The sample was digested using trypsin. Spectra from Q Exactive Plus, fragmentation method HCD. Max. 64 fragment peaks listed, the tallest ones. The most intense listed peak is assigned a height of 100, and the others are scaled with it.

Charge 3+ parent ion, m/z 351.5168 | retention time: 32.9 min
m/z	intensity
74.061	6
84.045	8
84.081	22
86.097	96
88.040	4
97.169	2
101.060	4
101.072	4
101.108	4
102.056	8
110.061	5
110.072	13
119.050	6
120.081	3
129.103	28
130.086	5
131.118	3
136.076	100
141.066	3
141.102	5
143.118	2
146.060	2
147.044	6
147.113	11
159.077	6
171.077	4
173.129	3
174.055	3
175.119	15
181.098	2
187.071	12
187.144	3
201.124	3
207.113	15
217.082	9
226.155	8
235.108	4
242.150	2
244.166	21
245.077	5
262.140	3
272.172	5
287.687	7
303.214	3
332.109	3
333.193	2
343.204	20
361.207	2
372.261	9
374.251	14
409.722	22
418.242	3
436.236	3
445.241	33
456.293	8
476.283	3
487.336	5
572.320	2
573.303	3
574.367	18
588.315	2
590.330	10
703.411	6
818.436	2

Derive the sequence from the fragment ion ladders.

Precursor m/z = 351.5168, charge = 3+, neutral mass = 1051.529 Da.

y series, read from the C-terminus, starting from water plus a proton (19.018):
y1 175.119: +156.101 = R
y2 303.214: +128.095 = K
y3 374.251: +71.037 = A
y4 487.336: +113.085 = L/I
y5 574.367: +87.031 = S
y6 703.411: +129.044 = E
y7 818.436: +115.025 = D
MH+ minus the last y ion: 234.10 = possibly A + Y, or F + S, or H + P (order not shown)

Putting the steps together: [234.10]DESLAKR. This is not a full sequence. I and L are not distinguished.

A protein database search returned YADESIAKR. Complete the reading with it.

- YA: calculated 234.100, observed 234.10
Peptide mass: 1051.530 Da (calculated).

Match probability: 99%
Peaks accounted for: [(175.119, "y1"), (303.214, "y2"), (374.251, "y3"), (487.336, "y4"), (574.367, "y5"), (287.687, "y5^2+"), (703.411, "y6"), (818.436, "y7"), (409.722, "y7^2+"), (445.241, "y8^2+"), (235.108, "b2"), (343.204, "y6-H2O^2+"), (436.236, "y8-H2O^2+"), (207.113, "a2"), (159.077, "internal AD-CO"), (173.129, "internal SI-CO"), (187.071, "internal AD"), (201.124, "internal SI"), (217.082, "internal ES"), (245.077, "internal DE"), (332.109, "internal DES"), (84.045, "Imm-E-H2O"), (84.081, "Imm-K-NH3"), (86.097, "Imm-L/I"), (88.040, "Imm-D"), (101.108, "Imm-K"), (102.056, "Imm-E"), (136.076, "Imm-Y")]